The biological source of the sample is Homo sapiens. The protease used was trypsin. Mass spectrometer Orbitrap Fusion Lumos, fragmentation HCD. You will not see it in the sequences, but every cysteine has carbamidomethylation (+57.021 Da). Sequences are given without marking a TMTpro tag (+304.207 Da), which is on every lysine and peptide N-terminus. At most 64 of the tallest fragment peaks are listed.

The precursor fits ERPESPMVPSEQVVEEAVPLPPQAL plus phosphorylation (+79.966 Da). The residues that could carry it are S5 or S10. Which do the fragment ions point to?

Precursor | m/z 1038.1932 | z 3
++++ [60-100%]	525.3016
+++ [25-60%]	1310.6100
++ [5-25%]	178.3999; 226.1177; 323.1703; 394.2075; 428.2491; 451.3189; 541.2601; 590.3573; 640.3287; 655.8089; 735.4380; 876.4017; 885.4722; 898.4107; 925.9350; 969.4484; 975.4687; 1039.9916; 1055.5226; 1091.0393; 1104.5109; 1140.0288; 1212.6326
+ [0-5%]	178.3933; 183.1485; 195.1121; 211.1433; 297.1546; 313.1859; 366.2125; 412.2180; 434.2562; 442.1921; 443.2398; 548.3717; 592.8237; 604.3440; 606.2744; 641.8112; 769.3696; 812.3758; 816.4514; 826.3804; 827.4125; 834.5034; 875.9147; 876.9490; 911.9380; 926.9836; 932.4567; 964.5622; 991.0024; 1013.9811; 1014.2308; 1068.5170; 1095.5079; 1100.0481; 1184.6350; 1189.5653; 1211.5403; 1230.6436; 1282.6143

The position is S5, as in ERPES[+79.9663]PMVPSEQVVEEAVPLPPQAL. The observation of b8^2 at 655.8089, b7 at 1211.5403 and b8 at 1310.6100 is consistent with S5 and inconsistent with S10.

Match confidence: 0.99
Interpreted peaks: 428.2491 y4, 525.3016 y5, 735.4380 y7, 834.5034 y8, 434.2562 b1, 590.3573 b2, 816.4514 b4, 1211.5403 b7, 606.2744 b7^2, 1310.6100 b8, 655.8089 b8^2, 812.3758 b11^2, 876.4017 b12^2, 925.9350 b13^2, 975.4687 b14^2, 1039.9916 b15^2, 1104.5109 b16^2, 1140.0288 b17^2, 1189.5653 b18^2, 313.1859 y3-H2O, 885.4722 b5-H3PO4, 443.2398 b5-H3PO4^2, 1212.6326 b8-H3PO4, 827.4125 b12-H3PO4^2, 876.9490 b13-H3PO4^2, 991.0024 b15-H3PO4^2, 1055.5226 b16-H3PO4^2, 1095.5079 b16-H2O^2, 1091.0393 b17-H3PO4^2, 1282.6143 a8, 183.1485 int PL-CO, 195.1121 int PP, 211.1433 int PL, 226.1177 int PQ, 297.1546 int PQA, 323.1703 int PPQ, 394.2075 int PPQA, 442.1921 int PSEQ, 541.2601 int PSEQV, 604.3440 int PLPPQA, 640.3287 int PSEQVV